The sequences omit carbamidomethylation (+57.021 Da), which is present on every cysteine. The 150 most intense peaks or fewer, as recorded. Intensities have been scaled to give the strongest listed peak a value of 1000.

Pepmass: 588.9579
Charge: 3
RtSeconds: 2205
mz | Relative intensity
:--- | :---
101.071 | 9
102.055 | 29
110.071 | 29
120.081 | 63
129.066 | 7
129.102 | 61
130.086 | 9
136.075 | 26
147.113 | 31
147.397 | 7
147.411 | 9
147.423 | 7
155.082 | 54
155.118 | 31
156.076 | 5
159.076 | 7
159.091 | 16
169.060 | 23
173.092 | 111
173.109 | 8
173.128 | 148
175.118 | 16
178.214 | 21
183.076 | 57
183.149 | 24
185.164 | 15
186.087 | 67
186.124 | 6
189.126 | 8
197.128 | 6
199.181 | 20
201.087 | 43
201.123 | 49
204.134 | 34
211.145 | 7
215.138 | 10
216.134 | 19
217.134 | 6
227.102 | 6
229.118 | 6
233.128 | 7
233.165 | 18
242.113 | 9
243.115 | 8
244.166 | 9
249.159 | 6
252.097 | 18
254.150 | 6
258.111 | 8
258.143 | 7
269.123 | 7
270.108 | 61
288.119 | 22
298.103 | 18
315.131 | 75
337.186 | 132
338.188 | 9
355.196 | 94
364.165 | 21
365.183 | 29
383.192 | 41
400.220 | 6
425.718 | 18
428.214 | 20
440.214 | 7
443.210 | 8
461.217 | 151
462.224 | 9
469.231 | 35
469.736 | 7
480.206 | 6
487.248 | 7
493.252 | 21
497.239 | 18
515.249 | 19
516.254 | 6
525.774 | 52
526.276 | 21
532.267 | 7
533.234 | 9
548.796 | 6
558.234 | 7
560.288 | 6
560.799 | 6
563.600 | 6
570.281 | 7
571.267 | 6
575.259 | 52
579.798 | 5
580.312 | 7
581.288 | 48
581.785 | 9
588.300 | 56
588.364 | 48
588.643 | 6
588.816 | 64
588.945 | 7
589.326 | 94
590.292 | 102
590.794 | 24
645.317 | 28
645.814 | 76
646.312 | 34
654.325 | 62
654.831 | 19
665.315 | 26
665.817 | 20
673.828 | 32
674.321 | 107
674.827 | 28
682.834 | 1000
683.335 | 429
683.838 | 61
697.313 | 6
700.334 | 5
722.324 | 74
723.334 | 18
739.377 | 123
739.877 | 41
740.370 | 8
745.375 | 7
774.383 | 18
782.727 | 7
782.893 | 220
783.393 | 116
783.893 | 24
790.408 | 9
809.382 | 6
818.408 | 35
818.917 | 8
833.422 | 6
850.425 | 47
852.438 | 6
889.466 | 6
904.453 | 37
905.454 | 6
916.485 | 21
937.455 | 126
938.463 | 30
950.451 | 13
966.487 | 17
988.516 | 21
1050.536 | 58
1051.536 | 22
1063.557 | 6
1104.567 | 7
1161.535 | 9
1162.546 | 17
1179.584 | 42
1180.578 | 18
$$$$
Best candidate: EASIGQELSKFNPCGK
Chance of being right: 99%
Calculated monoisotopic mass: 1763.8512 Da
Intensity explained: 75%
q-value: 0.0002
Precursor neutral mass: 1763.852 Da
Fragment assignments:
* 147.11 = y1
* 204.13 = y2
* 364.17 = y3
* 461.22 = y4
* 575.26 = y5
* 722.32 = y6
* 850.43 = y7
* 425.72 = y7++
* 937.46 = y8
* 469.23 = y8++
* 1050.54 = y9
* 525.77 = y9++
* 1179.58 = y10
* 654.33 = y11++
* 682.83 = y12++
* 739.38 = y13++
* 493.25 = y13+++
* 782.89 = y14++
* 818.41 = y15++
* 201.09 = b2
* 288.12 = b3
* 129.10 = y1-H2O
* 130.09 = y1-NH3
* 186.12 = y2-H2O
* 443.21 = y4-H2O
* 558.23 = y5-NH3
* 1162.55 = y10-NH3
* 581.29 = y10-H2O++
* 645.32 = y11-H2O++
* 645.81 = y11-NH3++
* 673.83 = y12-H2O++
* 674.32 = y12-NH3++
* 774.38 = y14-NH3++
* 183.08 = b2-H2O
* 270.11 = b3-H2O
* 383.19 = b4-H2O
* 440.21 = b5-H2O
* 697.31 = b7-H2O
* 102.06 = a1
* 173.09 = a2
* 159.08 = int(AS)
* 173.13 = int(SI-CO)
* 186.09 = int(GQ)
* 201.12 = int(SI)
* 216.13 = int(SK)
* 258.11 = int(QE)
* 258.14 = int(SIG)
* 315.13 = int(GQE)
* 428.21 = int(IGQE)
* 101.07 = Imm-Q
* 120.08 = Imm-F
* 217.13 = int(SK) 13C
* 462.22 = y4 13C
* 469.74 = y8++ 13C
* 526.28 = y9++ 13C
* 581.79 = y10-H2O++ 13C
* 646.31 = y11-NH3++ 13C
* 654.83 = y11++ 13C
* 674.83 = y12-NH3++ 13C
* 683.34 = y12++ 13C
* 683.84 = y12++ 13C2
* 723.33 = y6 13C
* 739.88 = y13++ 13C
* 740.37 = y13++ 13C2
* 783.39 = y14++ 13C
* 783.89 = y14++ 13C2
* 818.92 = y15++ 13C
* 938.46 = y8 13C
* 1051.54 = y9 13C
* 1180.58 = y10 13C

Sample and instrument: Recorded for this sample: run type: standard; material: synthetic tryptic peptide pool. The spectra come from Orbitrap Fusion ETD, and fragmentation was by HCD. Origin: chemical peptide synthesis.